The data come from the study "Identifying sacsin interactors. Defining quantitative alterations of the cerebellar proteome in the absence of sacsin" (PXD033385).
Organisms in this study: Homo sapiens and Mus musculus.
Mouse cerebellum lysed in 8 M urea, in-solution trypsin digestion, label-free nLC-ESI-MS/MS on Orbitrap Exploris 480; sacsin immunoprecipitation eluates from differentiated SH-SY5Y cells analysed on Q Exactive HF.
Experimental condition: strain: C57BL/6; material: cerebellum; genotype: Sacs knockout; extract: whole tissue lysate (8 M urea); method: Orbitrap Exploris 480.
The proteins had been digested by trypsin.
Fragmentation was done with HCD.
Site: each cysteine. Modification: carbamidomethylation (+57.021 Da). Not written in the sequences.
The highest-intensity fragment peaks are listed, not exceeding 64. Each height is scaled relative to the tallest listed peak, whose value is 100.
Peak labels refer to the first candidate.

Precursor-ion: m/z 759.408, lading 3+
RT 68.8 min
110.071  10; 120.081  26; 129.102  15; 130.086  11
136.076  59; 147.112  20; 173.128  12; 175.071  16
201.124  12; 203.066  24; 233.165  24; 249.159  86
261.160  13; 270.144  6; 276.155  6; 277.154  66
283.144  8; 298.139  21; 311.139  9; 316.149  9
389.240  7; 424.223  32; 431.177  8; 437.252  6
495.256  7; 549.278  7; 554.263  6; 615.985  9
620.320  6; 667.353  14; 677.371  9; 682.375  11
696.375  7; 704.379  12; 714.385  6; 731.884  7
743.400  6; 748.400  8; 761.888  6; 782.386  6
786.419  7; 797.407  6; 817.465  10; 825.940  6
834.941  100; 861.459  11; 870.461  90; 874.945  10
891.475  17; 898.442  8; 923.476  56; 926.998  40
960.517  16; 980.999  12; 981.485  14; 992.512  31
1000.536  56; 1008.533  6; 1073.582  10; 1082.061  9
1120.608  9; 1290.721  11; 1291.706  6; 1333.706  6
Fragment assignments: 110.071 is Imm-H; 120.081 is Imm-F; 129.102 is y1-H2O; 130.086 is y1-NH3; 136.076 is Imm-Y; 147.112 is y1; 233.165 is FI-CO internal; 249.159 is a2; 261.160 is FI internal; 277.154 is b2; 283.144 is YF-CO internal; 311.139 is YF internal; 424.223 is b3; 495.256 is YFIA internal; 549.278 is PSGHGL internal; 554.263 is y4; 667.353 is y5; 682.375 is b13-H2O^2; 714.385 is y12^2; 786.419 is y14^2; 825.940 is y15-H2O^2; 834.941 is y15^2; 861.459 is y16-H2O^2; 870.461 is y16^2; 926.998 is y17^2; 992.512 is y8; 1000.536 is y18^2; 1082.061 is y19^2; 1120.608 is y9; 1290.721 is y11
Best candidate: LYFIAPSGHGLKPLDIEFMK [very strong, 99%]
PTMs: none
Matched intensity: 68%
Backbone bonds with an ion: 13 of 19
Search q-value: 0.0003
Residues whose order the peaks leave open: S7-G8, G10-L11, P13-D15, E17-M19